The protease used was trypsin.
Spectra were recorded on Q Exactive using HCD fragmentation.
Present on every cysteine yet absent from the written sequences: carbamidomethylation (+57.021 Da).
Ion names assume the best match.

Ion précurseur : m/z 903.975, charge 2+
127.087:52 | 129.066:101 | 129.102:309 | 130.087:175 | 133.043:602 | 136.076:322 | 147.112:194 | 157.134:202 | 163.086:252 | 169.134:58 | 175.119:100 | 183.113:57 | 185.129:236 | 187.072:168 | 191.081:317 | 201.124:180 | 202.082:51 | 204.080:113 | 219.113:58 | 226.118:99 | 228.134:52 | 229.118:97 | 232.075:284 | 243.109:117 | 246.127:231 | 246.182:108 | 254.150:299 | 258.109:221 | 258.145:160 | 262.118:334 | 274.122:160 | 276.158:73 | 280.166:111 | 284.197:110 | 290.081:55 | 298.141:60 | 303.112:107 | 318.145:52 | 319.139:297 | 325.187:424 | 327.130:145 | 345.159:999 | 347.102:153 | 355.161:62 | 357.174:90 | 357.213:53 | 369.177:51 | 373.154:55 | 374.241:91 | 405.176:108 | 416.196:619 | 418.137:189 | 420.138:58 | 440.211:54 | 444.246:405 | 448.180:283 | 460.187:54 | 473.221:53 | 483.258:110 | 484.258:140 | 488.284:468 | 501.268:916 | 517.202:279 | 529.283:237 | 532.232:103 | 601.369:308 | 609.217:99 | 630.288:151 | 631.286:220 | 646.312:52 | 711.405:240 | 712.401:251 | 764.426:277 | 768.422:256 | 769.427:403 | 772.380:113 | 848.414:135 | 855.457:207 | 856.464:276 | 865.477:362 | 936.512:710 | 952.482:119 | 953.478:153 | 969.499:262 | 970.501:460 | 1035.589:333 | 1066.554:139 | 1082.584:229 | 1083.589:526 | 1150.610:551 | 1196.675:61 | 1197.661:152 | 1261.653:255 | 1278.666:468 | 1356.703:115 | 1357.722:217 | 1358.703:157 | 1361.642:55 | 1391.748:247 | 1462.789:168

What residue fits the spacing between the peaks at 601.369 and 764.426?
Taking the difference yields 163.057, in agreement with tyrosine (Y), residue mass 163.063.

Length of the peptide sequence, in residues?
It contains 16 residues.

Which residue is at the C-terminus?
It is lysine (K).

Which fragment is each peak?
y1-H2O+ (129.102) | y1-NH3+ (130.087) | Imm-C(cam) (133.043) | Imm-Y (136.076) | y1+ (147.112) | a2+ (157.134) | b2+ (185.129) | y2+ (246.182) | b3+ (345.159) | internal LQD (357.174) | y3-NH3+ (357.213) | y3+ (374.241) | b4+ (416.196) | internal CALQ (473.221) | y4+ (488.284) | b5+ (529.283) | y5+ (601.369) | y6+ (764.426) | b7+ (772.380) | y7+ (865.477) | y8+ (936.512) | y9+ (1035.589) | y10+ (1150.610) | y11-NH3+ (1261.653) | y11+ (1278.666) | y12+ (1391.748) | y13+ (1462.789)

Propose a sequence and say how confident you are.
ALCALQDVATYINQVK
Reliability: 99%

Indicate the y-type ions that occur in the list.
y1, y2, y3, y4, y5, y6, y7, y8, y9, y10, y11, y12 and y13.